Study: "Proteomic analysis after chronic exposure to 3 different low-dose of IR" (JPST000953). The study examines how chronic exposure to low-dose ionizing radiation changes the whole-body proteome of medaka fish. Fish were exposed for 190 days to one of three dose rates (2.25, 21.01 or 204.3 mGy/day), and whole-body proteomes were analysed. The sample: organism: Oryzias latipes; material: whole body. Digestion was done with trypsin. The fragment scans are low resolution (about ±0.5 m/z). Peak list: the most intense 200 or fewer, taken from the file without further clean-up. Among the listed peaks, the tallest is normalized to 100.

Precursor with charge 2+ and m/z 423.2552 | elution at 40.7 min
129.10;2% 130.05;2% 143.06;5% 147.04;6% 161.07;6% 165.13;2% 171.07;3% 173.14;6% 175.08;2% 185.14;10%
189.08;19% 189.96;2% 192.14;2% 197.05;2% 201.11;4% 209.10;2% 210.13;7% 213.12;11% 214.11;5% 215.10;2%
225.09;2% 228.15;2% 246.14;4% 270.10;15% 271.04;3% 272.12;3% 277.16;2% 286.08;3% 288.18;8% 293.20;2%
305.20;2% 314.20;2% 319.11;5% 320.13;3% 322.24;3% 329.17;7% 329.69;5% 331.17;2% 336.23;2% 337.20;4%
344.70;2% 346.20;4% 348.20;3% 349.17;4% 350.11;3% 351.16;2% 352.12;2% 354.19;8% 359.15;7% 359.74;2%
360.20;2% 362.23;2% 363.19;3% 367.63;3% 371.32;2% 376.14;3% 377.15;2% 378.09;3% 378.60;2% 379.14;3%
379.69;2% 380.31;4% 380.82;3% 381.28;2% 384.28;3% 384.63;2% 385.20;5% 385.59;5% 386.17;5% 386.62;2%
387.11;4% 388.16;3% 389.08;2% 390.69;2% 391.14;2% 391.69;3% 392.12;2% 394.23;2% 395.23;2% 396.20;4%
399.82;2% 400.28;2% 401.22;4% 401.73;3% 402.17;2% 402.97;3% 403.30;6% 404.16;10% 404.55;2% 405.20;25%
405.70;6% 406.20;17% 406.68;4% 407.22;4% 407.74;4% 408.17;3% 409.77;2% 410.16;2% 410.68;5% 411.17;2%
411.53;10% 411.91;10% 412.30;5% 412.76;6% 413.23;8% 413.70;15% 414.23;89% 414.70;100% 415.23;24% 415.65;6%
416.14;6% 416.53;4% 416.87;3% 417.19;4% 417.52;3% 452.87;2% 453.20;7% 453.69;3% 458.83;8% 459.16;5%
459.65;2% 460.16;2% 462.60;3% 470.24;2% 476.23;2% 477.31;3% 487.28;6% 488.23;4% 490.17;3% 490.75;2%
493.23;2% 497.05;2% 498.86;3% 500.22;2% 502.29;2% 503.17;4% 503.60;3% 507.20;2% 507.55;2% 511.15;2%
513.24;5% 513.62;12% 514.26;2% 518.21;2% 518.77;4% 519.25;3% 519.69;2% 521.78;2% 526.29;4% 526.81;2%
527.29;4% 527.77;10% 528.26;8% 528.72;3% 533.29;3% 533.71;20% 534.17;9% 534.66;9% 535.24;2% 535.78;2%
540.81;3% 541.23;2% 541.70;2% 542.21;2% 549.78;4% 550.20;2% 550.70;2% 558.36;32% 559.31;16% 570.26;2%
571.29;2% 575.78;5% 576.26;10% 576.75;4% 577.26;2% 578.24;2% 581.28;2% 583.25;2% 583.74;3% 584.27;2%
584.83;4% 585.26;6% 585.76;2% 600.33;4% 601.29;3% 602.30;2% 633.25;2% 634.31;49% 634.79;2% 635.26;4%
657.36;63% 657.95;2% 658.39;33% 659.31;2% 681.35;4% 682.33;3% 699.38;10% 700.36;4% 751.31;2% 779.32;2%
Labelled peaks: nothing assigned
Match: unassigned